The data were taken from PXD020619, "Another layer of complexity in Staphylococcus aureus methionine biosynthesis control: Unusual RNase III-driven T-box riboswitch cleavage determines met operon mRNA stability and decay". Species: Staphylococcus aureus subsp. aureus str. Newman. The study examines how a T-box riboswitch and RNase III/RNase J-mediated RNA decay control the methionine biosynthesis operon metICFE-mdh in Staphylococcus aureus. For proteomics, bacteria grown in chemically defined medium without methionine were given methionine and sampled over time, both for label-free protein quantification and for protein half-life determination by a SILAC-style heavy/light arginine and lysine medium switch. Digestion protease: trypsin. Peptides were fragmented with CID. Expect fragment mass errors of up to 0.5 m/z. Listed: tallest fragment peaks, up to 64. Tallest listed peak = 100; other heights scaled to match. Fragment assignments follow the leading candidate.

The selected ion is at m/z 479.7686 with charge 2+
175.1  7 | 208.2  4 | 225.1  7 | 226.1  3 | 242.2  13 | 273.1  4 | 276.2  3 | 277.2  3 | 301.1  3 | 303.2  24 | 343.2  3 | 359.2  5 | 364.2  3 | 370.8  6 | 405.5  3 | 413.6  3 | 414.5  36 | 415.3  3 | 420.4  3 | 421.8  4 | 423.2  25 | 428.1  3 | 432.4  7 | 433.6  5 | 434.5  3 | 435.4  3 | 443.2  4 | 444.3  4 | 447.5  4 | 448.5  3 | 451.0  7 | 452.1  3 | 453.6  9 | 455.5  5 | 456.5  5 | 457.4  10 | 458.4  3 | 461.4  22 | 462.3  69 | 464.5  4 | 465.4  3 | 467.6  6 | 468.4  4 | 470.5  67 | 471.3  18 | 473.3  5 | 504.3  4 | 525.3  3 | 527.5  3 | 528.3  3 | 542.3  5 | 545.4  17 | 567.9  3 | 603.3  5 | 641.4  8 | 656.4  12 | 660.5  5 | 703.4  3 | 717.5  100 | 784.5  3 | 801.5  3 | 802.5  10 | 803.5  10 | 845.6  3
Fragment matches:
y1 175.1
y2 303.2
y3 432.4
y4 545.4
y5 660.5
y6 717.5
y7 845.6
y7++ 423.2
b2 242.2
b6 656.4
b7 784.5
y4-NH3 528.3
y7-H2O++ 414.5
b2-NH3 225.1
parent-H2O++ 470.5
ID: LQGDIEKR
Certainty: 50%
Lower-ranked matches: LQGDLEKR 50%
Observed mass: 957.523 Da